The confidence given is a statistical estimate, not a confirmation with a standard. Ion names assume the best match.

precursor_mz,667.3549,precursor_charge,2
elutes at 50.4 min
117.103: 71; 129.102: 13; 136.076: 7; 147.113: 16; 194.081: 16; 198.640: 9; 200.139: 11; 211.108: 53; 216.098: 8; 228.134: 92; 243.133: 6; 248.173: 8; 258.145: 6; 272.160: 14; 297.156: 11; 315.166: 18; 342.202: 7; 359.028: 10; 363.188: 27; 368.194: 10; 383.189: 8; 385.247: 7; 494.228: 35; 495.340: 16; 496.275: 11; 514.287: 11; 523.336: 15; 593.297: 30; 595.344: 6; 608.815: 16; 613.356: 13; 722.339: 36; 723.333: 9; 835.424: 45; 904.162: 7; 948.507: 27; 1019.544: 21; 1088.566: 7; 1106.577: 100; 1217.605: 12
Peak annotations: 147.113 is y1 +K; 363.188 is y3 +SE; 494.228 is y4 +M; 593.297 is y5 +V; 722.339 is y6 +E; 835.424 is y7 +L; 948.507 is y8 +L; 1019.544 is y9 +A; 1106.577 is y10 +S; 228.134 is b2 +VQ; 315.166 is b3 +S; 129.102 is y1-H2O; 258.145 is y2-H2O; 1088.566 is y10-H2O; 1217.605 is y11-NH3; 608.815 is y11-H2O(2+); 211.108 is b2-NH3; 297.156 is b3-H2O; 368.194 is b4-H2O; 595.344 is b6-NH3; 200.139 is a2; 216.098 is internal QS; 243.133 is internal LE; 272.160 is internal SAL; 342.202 is internal LEV; 385.247 is internal SALL
Shortlist:
* VQSALLEVMSEK (prob. 99%)
Chemical formula: C57H100N14O20S
Monoisotopic mass: 1332.6959 Da
Explained intensity: 75%
Bond coverage: 9 of 11
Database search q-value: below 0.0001
Residues whose order the peaks leave open: V1-Q2, S10-E11

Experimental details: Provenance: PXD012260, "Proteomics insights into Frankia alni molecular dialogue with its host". Organism of origin: Frankia alni ACN14a. Conditions of this sample: strain: ACN14a. The digest was prepared with trypsin. Measured on Q Exactive.